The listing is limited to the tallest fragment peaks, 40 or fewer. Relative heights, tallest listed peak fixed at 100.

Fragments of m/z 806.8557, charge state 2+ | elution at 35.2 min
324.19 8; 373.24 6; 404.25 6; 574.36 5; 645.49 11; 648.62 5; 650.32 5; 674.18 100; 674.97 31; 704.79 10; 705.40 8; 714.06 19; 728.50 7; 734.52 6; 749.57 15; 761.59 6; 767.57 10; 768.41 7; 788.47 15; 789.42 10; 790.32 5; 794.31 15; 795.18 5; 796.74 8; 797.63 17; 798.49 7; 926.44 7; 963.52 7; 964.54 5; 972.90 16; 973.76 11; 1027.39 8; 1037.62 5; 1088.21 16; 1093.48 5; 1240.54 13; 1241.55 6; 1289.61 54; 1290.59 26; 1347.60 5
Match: DAHPNDWEQFPEK
How sure: high
Other candidates: none close
Calculated mass: 1611.6954 Da; Mass error: +0.9 ppm; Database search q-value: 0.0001; Order not shown by the fragments: P4-D6, W7-E8, P11-K13
Fragment matches:
324.19  b3
373.24  y3
404.25  b4-NH3
645.49  y10(2+)
648.62  y5
650.32  b6
704.79  y11-H2O(2+)
714.06  y11(2+)
749.57  y12(2+)
797.63  precursor-H2O(2+)
963.52  y7
964.54  y7 isotope
1093.48  b9
1240.54  b10
1241.55  b10 isotope
1289.61  y10
1290.59  y10 isotope

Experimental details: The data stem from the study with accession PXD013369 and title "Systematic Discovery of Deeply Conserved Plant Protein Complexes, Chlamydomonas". Species sampled: Chlamydomonas reinhardtii. Conditions of this sample: run type: fraction series; material: whole cells; fraction: 50. Protein cleavage by trypsin. The fragmentation method was CID. MS2 resolution: low (0.5 m/z tolerance).